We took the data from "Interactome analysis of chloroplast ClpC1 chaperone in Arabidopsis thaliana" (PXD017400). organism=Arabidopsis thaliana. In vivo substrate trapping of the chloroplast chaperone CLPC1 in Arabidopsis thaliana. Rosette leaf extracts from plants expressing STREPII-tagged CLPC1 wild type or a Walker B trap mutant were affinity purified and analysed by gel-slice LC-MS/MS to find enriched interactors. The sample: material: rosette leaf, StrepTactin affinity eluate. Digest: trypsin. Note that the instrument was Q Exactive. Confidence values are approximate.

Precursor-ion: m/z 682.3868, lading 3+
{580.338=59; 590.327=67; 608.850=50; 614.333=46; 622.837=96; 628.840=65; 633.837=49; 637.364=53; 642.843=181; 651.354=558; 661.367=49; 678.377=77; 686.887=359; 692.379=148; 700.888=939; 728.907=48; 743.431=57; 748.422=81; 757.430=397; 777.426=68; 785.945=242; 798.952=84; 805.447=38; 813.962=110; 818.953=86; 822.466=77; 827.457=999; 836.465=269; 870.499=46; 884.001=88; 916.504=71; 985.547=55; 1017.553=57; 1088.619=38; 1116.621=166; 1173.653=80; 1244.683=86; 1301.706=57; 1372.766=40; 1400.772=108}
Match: FAIREGGK(cam)TVGAGVIGTILE, 0.45 / FAIRE(cam)GGKTVGAGVIGTILE, 0.15 / (cam)-FAIREGGKTVGAGVIGTILE, 0.05
Assigned peaks for the first candidate:
827.457 b17-H2O^2
700.888 b14^2
651.354 b13^2
757.430 b15^2
836.465 b17^2
785.945 b16^2
642.843 b13-NH3^2
1116.621 b10
692.379 b14-NH3^2
1400.772 b14
622.837 b12^2
884.001 b18-H2O^2
1244.683 b12
748.422 b15-H2O^2
1173.653 b11
916.504 b8
777.426 b16-NH3^2
1017.553 b9
1301.706 b13
614.333 b12-NH3^2
1088.619 a10